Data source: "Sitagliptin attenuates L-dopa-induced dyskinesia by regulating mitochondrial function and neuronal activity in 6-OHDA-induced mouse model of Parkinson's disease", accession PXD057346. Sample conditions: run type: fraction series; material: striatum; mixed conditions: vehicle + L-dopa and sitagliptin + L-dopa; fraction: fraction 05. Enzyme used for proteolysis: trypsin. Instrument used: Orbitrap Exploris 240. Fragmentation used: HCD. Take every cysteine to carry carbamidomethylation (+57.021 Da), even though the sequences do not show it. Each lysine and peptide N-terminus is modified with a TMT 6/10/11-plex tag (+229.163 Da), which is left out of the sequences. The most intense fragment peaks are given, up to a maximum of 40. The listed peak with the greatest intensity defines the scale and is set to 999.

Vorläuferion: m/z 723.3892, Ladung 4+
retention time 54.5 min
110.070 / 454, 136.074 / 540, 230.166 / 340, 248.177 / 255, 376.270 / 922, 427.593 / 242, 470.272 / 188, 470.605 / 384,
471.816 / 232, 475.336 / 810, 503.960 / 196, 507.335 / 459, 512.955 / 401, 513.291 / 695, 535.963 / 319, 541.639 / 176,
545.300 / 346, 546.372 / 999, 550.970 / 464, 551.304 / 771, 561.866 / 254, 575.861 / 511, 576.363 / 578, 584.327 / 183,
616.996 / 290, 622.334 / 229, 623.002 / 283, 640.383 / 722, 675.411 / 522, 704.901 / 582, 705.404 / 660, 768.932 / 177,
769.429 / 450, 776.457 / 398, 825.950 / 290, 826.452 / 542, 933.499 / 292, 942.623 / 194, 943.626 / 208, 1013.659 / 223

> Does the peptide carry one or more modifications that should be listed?
Modifications to report: none.

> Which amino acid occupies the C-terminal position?
It is lysine (K).

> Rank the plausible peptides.
1. KLLEAHEEQNVDSYTEAVK - confident, 99%

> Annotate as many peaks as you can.
376.27 y1 | 475.34 y2 | 546.37 y3 | 675.41 y4 | 776.46 y5 | 942.62 b4 | 471.82 b4²⁺ | 1013.66 b5 | 507.34 b5²⁺ | 575.86 b6²⁺ | 640.38 b7²⁺ | 704.90 b8²⁺ | 768.93 b9²⁺ | 512.96 b9³⁺ | 825.95 b10²⁺ | 550.97 b10³⁺ | 622.33 b12³⁺ | 110.07 immonium H | 136.07 immonium Y | 230.17 tag ion | 513.29 b9³⁺ M+1 | 551.30 b10³⁺ M+1 | 576.36 b6²⁺ M+1 | 705.40 b8²⁺ M+1 | 826.45 b10²⁺ M+1 | 943.63 b4 M+1

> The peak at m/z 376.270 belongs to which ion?
The signal at m/z 376.270 is annotated y1: the last residue (K), charge 1+.

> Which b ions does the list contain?
b4, b5, b6, b7, b8, b9, b10 and b12.